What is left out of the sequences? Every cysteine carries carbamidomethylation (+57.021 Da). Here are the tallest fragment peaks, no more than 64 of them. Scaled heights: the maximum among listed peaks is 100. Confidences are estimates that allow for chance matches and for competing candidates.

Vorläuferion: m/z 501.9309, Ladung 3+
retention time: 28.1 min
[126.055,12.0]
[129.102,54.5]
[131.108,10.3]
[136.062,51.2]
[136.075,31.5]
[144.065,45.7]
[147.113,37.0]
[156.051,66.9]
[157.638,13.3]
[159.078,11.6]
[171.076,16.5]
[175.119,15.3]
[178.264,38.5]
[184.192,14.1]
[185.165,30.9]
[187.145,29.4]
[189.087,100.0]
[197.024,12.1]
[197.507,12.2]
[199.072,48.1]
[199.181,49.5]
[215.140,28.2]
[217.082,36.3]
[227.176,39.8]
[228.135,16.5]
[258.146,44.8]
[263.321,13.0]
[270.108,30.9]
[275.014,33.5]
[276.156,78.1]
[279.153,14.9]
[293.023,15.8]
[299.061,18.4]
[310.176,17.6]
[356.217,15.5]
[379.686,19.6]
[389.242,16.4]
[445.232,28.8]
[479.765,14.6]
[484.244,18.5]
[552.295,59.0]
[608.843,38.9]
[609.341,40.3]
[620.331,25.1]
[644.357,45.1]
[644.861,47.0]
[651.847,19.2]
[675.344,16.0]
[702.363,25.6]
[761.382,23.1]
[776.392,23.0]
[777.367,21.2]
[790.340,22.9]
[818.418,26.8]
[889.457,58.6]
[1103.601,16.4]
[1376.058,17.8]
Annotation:
m/z 147.11: y1 +K
m/z 310.18: y2 +Y
m/z 818.42: y7
m/z 889.46: y8 +A
m/z 445.23: y8++
m/z 1103.60: y10 +TI
m/z 552.30: y10++
m/z 608.84: y11++ +L
m/z 644.36: y12++ +A
m/z 217.08: b2 +DT
m/z 129.10: y1-H2O
m/z 199.07: b2-H2O
m/z 270.11: b3-H2O
m/z 484.24: b5-H2O
m/z 189.09: a2
m/z 136.08: imm. Y
m/z 609.34: y11++ isotope
m/z 644.86: y12++ isotope
Best hit: DTALTIAADKGHYK
Reliability: secure, 99%
Mass error: -1.4 ppm
Share of listed intensity explained: 43%
Backbone bonds with an ion: 7 of 13
Measured neutral mass: 1502.771 Da
Order not shown by the fragments: D1-T2, T5-I6, A8-H12

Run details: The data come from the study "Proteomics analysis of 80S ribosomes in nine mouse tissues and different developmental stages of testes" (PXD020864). The sample originates from Mus musculus. Recorded for this sample: material: liver; time: adult; extract: 80S ribosome (monosome) proteins. Peptides were produced with trypsin as the protease. Data were collected with HCD fragmentation on Orbitrap Fusion Lumos.